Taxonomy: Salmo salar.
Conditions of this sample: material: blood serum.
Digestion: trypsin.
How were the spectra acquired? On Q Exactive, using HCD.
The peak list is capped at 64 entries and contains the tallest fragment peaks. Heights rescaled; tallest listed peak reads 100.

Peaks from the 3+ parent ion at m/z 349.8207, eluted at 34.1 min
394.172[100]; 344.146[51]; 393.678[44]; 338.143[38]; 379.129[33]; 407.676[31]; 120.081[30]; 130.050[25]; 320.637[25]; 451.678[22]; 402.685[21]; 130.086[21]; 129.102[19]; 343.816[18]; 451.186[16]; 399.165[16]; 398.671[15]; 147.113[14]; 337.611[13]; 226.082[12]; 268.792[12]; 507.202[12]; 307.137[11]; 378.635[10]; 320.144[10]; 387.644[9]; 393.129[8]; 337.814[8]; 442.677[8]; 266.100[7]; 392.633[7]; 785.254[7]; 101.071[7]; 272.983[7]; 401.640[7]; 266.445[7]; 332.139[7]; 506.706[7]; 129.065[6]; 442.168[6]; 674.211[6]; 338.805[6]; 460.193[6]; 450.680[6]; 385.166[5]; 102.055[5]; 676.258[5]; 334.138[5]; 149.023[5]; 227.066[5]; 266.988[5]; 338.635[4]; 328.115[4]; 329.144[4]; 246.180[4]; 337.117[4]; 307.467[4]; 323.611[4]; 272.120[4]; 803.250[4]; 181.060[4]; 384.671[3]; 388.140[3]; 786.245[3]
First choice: QDFFPEVK, carrying a calcium ion in place of two protons (+37.947 Da) at an undetermined site (confidence 90%)
Protein match: Fibrinogen alpha chain (LOC106578169, A0A1S3N9Y0)
Position in protein: 245-252
Protein's organism: Salmo salar
Peak assignments: 101.071 [a1]; 120.081 [immonium F]; 129.102 [y1-H2O]; 130.086 [y1-NH3]; 147.113 [y1]; 226.082 [b2-H2O]; 227.066 [b2-NH3]; 246.180 [y2]; 268.792 [y6+++]; 320.144 [y5-H2O++]; 320.637 [y5-NH3++]; 329.144 [y5++]; 343.816 [prec-H2O+++]; 344.146 [prec-NH3+++]; 393.678 [y6-H2O++]; 394.172 [y6-NH3++]; 402.685 [y6++]; 451.186 [y7-H2O++]; 451.678 [y7-NH3++]; 460.193 [y7++]; 785.254 [b6-NH3]